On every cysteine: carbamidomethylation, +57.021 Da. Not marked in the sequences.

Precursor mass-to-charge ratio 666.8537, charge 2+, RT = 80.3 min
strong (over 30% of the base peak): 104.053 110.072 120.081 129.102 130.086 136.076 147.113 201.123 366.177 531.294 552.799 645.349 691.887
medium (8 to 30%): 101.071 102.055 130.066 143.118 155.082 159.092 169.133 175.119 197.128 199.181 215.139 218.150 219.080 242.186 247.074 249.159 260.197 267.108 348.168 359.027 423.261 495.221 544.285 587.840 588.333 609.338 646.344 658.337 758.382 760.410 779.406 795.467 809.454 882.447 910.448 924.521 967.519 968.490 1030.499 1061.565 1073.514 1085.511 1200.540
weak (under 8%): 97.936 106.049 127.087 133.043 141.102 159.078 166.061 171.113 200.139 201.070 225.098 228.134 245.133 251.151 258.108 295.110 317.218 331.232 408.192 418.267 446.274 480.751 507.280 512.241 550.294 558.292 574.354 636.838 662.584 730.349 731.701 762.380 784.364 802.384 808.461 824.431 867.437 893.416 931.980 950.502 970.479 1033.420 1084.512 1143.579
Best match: not identified

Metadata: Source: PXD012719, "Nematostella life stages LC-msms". The sample was obtained from Nematostella vectensis. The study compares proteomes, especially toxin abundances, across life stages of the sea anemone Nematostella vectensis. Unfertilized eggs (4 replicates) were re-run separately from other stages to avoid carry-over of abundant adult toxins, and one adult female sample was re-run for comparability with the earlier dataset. Peptides were produced with trypsin as the protease. The instrument was Q Exactive, and the fragmentation method was HCD.